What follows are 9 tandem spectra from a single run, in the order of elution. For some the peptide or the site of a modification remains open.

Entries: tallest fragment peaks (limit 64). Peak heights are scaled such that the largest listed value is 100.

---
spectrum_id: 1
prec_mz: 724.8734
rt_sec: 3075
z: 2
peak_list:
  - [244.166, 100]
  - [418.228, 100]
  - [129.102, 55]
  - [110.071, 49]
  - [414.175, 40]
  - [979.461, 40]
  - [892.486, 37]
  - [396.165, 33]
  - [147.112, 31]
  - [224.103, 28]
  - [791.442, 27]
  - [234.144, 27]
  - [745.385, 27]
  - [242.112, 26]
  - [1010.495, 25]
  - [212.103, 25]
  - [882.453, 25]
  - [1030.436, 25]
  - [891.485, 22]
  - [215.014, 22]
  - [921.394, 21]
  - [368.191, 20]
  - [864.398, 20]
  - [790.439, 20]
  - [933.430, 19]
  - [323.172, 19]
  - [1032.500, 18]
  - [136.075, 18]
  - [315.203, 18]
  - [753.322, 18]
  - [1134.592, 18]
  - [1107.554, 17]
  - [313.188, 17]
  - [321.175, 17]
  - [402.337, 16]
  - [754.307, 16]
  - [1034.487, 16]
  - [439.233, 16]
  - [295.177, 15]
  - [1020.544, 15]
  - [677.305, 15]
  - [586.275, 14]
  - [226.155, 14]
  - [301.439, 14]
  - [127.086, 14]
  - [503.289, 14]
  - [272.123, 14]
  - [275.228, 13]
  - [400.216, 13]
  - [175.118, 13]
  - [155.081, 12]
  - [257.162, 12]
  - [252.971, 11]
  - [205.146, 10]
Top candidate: GPSVKGEYDVTAPK at M+1 (prob. 99%)
PTMs: none
Calculated monoisotopic mass: 1446.7355 Da
Bond coverage: 9 of 13
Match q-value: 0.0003
Residues whose order the peaks leave open: G1-P2, G6-D9
Assigned peaks:
147.112	y1
244.166	y2
315.203	y3
979.461	y9
1107.554	y10
155.081	b2
242.112	b3
933.430	b9
1032.500	b10
129.102	y1-18
226.155	y2-18
224.103	b3-18
323.172	b4-18
127.086	a2
136.075	imm. Y

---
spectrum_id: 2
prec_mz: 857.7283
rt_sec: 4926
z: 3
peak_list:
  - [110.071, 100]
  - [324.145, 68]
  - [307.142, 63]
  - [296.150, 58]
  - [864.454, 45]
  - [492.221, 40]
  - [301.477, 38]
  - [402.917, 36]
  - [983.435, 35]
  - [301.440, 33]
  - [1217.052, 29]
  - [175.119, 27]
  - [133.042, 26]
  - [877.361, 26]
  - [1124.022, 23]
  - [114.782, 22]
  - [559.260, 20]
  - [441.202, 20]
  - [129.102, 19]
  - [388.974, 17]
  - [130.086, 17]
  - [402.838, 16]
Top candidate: HWDDC[Carbamidomethyl]EPAVSTRPSDIVIGQC[Carbamidomethyl]K at M+1 (prob. 90%)
PTMs: carbamidomethylation on C5 and carbamidomethylation on C21
Calculated monoisotopic mass: 2569.1690 Da
Bond coverage: 7 of 21
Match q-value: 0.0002
Residues whose order the peaks leave open: D3-E6, P7-D15, I16-V17, G19-Q20, C21-K22
Assigned peaks:
307.142	y2
492.221	y4
864.454	y16^2
1124.022	y20^2
1217.052	y21^2
324.145	b2
877.361	b15^2
983.435	b17^2
129.102	y1-18
130.086	y1-17
296.150	a2
110.071	imm. H
133.042	imm. C(cam)

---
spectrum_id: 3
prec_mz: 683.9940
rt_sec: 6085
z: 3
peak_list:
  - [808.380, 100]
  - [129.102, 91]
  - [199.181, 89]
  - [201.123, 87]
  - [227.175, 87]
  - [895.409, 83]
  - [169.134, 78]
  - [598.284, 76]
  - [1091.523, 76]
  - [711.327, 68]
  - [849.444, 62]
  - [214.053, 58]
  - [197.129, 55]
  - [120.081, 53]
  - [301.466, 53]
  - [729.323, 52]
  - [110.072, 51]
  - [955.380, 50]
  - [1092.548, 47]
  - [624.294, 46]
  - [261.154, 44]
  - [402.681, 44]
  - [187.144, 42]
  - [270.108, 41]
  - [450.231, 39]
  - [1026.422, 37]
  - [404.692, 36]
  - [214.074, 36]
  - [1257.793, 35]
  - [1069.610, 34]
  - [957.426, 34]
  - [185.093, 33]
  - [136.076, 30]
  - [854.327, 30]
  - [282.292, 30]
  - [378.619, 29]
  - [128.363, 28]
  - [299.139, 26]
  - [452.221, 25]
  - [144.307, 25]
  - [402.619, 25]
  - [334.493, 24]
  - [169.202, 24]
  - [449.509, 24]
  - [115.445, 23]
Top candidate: DLPGDSLQMPVSPSSSTSSR at M+2 (prob. 90%)
PTMs: none
Calculated monoisotopic mass: 2046.9528 Da
Bond coverage: 6 of 19
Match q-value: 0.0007
Residues whose order the peaks leave open: D1-M9, P10-V11, T17-R20
Assigned peaks:
450.231	y4
624.294	y6
711.327	y7
808.380	y8
404.692	y8^2
895.409	y9
1091.523	y11
957.426	b9
201.123	a2
270.108	int. PGD
598.284	int. PGDSLQ

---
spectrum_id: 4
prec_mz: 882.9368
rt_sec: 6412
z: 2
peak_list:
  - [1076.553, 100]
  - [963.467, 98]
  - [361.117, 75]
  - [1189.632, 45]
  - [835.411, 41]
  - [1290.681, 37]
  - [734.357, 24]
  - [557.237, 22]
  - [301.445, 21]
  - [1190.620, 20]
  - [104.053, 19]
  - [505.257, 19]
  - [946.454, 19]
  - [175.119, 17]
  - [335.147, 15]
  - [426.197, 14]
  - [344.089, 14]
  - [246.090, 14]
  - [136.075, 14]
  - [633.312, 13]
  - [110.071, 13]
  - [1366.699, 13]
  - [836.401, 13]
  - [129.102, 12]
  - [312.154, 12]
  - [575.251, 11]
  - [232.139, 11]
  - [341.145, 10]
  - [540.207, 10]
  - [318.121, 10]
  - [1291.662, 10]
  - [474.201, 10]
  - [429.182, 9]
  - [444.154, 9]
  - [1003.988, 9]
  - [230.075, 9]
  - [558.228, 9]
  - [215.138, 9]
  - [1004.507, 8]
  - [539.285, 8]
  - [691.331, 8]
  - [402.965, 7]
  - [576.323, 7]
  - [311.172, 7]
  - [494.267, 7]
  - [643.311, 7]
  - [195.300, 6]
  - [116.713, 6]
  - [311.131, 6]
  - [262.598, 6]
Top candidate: MNDLTIIQTTQGLC[Carbamidomethyl]R at M+1 (prob. 90%)
PTMs: carbamidomethylation on C14
Calculated monoisotopic mass: 1762.8706 Da
Bond coverage: 12 of 14
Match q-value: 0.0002
Residues whose order the peaks leave open: M1-N2, G12-L13
Assigned peaks:
175.119	y1
335.147	y2
505.257	y4
633.312	y5
734.357	y6
835.411	y7
963.467	y8
1076.553	y9
1189.632	y10
1290.681	y11
246.090	b2
361.117	b3
474.201	b4
575.251	b5
318.121	y2-17
344.089	b3-17
557.237	b5-18
558.228	b5-17
215.138	int. LT
230.075	int. ND
104.053	imm. M

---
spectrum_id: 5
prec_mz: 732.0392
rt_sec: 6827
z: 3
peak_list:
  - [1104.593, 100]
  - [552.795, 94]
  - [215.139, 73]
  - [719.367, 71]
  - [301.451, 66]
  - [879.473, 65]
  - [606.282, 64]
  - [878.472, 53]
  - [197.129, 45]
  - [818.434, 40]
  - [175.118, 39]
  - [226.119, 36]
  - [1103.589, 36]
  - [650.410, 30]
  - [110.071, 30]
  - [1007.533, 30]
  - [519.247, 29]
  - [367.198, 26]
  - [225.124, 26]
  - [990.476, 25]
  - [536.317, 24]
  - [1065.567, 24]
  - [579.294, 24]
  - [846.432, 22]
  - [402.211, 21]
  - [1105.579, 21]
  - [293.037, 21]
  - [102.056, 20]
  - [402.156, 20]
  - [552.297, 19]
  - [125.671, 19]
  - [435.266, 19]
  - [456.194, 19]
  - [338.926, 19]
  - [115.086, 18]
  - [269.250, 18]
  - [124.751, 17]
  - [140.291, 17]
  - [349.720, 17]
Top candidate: APPTPPEGVVTEAEVLSSQER at M+1 (prob. 90%)
PTMs: none
Calculated monoisotopic mass: 2192.0961 Da
Bond coverage: 7 of 20
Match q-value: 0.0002
Residues whose order the peaks leave open: A1-T4, P5-V9, V10-E14, S18-E20
Assigned peaks:
175.118	y1
519.247	y4
606.282	y5
719.367	y6
818.434	y7
367.198	b4
846.432	b9
102.056	imm. E

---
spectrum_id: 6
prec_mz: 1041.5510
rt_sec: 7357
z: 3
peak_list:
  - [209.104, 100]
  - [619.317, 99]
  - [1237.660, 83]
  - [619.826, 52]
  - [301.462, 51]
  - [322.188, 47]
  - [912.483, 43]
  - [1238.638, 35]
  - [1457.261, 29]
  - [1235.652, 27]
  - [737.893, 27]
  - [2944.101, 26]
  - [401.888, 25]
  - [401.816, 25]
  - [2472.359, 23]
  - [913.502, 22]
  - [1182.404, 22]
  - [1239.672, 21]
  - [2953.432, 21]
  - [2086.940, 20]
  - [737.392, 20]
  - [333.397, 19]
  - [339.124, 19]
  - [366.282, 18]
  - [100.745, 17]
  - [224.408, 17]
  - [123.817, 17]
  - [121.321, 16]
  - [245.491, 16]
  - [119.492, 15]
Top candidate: AHLESLGLSRPSPQPLAEPPMPGLPEFPR at M+2 (prob. 90%)
PTMs: none
Calculated monoisotopic mass: 3119.6226 Da
Bond coverage: 7 of 28
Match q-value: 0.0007
Residues whose order the peaks leave open: A1-H2, E4-L6, G7-Q14, P15-E18, P19-M21, P22-L24, P25-R29
Assigned peaks:
912.483	y8
1237.660	y11
619.317	y11^2
1235.652	y23^2
209.104	b2
322.188	b3
737.392	b14^2
1238.638	b24^2
737.893	b14^2 M+1

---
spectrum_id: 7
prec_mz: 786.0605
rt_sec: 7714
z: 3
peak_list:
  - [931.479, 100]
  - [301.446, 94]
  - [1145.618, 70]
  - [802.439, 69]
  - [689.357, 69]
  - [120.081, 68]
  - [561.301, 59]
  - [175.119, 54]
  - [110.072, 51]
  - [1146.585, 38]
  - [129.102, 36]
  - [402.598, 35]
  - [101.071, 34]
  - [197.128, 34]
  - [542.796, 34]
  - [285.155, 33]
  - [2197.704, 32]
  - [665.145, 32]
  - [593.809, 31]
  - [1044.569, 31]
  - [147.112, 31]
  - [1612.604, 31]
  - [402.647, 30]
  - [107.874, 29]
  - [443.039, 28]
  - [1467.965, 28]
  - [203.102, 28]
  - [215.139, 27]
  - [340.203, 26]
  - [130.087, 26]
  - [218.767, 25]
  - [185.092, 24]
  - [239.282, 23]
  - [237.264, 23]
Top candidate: TTFGGSC[Carbamidomethyl]SAQLVTLELQGESLR at M+2 (prob. 90%)
PTMs: carbamidomethylation on C7
Calculated monoisotopic mass: 2353.1584 Da
Bond coverage: 8 of 21
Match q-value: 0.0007
Residues whose order the peaks leave open: F3-V12, G18-L21
Assigned peaks:
175.119	y1
561.301	y5
689.357	y6
802.439	y7
931.479	y8
1044.569	y9
1145.618	y10
203.102	b2
185.092	b2-18
197.128	int. TL-18
215.139	int. TL
101.071	imm. Q
120.081	imm. F

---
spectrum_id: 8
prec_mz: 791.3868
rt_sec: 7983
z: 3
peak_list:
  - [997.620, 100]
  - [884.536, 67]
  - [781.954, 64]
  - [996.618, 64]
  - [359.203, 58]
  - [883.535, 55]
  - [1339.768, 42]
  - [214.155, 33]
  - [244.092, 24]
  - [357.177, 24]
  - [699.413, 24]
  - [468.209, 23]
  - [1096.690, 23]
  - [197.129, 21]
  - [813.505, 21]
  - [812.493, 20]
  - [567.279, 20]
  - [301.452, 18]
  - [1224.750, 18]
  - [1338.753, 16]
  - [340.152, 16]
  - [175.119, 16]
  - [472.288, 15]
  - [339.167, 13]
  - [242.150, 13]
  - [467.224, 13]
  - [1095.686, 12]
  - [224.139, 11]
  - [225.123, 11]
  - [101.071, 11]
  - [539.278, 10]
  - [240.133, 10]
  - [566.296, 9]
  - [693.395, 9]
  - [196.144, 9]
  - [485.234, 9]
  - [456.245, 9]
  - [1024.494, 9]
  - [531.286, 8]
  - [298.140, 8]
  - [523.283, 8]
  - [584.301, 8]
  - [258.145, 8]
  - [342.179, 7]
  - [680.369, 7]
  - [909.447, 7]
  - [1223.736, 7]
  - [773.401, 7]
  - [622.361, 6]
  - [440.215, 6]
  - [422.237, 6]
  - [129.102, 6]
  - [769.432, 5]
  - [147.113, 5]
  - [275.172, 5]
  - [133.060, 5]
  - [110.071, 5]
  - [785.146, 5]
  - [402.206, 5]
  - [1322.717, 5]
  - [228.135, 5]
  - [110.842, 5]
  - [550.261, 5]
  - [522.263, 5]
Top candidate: GSLLGC[Carbamidomethyl]SIDITSAADSEAVTFQK at M+2 (prob. 90%)
PTMs: carbamidomethylation on C6
Calculated monoisotopic mass: 2369.1421 Da
Bond coverage: 8 of 22
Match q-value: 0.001
Residues whose order the peaks leave open: G1-L3, L4-A14, D15-E17
Assigned peaks:
147.113	y1
275.172	y2
422.237	y3
523.283	y4
622.361	y5
693.395	y6
1024.494	y9
258.145	b3
129.102	y1-18
240.133	b3-18
101.071	imm. Q

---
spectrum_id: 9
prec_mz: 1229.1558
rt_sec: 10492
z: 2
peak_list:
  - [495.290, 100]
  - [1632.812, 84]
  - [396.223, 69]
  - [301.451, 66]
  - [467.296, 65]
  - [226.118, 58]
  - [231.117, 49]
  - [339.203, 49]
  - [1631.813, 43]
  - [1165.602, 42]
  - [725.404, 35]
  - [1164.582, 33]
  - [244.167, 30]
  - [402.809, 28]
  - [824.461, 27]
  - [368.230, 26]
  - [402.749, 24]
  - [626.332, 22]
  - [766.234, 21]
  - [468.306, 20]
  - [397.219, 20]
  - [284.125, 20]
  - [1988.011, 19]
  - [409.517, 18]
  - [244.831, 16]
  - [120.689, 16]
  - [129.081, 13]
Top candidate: MVVPGALGVPADLAPVDVEFSFPK at M+2 (prob. 60%); else none of these (prob. 40%)
Assigned peaks:
244.167	y2
1164.582	y10
1631.813	y15
231.117	b2
725.404	b8
824.461	b9
226.118	int. PGA
284.125	int. PAD
339.203	int. PGAL
396.223	int. PGALG
495.290	int. PGALGV
1632.812	y15 M+1

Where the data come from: Sample: Sus scrofa domesticus. Peptides were generated by digestion with trypsin. Spectra were acquired by HCD fragmentation; the instrument was Q Exactive HF.